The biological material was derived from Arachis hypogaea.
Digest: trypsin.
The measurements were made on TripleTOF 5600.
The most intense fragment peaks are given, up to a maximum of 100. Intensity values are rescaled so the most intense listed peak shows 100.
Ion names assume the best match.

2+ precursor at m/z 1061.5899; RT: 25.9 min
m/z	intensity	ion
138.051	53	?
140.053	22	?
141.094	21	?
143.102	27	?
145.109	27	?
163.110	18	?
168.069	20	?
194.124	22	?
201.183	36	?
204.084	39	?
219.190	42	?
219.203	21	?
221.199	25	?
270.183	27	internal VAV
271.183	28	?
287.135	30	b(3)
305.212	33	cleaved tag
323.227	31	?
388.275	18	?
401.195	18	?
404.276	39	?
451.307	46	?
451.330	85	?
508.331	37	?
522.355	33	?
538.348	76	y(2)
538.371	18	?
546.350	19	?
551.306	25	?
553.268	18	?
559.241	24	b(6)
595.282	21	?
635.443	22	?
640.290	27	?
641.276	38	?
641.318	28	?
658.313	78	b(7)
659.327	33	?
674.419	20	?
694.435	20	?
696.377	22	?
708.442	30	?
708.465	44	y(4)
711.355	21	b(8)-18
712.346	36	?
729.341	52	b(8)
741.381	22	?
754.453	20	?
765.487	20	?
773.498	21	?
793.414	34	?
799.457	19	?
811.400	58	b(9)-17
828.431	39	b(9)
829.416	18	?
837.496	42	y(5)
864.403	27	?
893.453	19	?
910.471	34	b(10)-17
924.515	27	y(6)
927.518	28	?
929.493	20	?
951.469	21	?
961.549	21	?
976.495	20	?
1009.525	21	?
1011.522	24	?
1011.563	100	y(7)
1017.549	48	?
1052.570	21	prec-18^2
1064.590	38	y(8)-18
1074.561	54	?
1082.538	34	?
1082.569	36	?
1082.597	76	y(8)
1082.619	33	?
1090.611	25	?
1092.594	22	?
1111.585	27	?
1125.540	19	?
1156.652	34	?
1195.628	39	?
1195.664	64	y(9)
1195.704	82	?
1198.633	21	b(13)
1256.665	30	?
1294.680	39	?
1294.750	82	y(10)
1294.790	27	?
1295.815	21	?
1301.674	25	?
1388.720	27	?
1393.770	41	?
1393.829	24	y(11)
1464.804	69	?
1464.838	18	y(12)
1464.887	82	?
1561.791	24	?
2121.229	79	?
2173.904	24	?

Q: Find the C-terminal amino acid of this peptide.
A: Lysine (K)

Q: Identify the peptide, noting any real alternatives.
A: SAQASNVAVVLASSEGLSK[+304.2054] - 0.99

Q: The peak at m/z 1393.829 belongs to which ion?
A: m/z 1393.829 is identified as y(11), representing the last 11 residues (VVLASSEGLSK), charge 1+.

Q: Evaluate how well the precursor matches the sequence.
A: Theory gives m/z 1061.5865; the error is then +3.2 ppm.

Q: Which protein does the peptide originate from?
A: Cytosol aminopeptidase domain-containing protein (Ahy_A01g001368, A0A445EN18), residues 178 to 196 (not unique: other genes encoding it, 1).